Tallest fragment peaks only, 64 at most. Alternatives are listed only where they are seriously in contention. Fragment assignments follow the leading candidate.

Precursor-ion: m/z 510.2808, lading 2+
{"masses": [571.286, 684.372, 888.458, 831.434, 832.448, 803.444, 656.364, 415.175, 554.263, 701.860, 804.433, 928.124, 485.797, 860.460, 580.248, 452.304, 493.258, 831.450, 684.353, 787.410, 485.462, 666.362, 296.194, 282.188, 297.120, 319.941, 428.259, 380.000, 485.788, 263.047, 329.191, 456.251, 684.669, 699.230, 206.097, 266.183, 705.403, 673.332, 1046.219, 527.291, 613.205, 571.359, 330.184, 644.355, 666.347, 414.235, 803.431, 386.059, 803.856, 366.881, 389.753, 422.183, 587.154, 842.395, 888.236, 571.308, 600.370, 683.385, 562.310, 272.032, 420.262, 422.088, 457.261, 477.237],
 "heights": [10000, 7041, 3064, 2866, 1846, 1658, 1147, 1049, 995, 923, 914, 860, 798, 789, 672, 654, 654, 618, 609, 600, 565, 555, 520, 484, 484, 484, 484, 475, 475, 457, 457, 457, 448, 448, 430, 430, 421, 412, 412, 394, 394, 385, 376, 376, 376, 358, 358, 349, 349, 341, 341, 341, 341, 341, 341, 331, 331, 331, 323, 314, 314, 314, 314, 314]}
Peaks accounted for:
428.26	a4
456.25	b4
554.26	b5-NH3
571.29	b5
666.36	b6-H2O
684.37	b6
803.44	a7
831.43	b7
860.46	a8
888.46	b8
Call: RGLEDLFGL, 0.98
PTMs: none | Chemical formula: C46H74N12O14 | Precursor error: +2.3 ppm | Backbone bonds with an ion: 5 of 8 | From protein: E3 ubiquitin-protein ligase SHPRH (Shprh, Q7TPQ3) | Protein's organism: Mus musculus | Order taken from the database: R1-E4

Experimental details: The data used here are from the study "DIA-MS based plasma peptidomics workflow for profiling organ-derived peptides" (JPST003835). Source species: Mus musculus. Digestion enzyme: none used. Which instrument? timsTOF HT.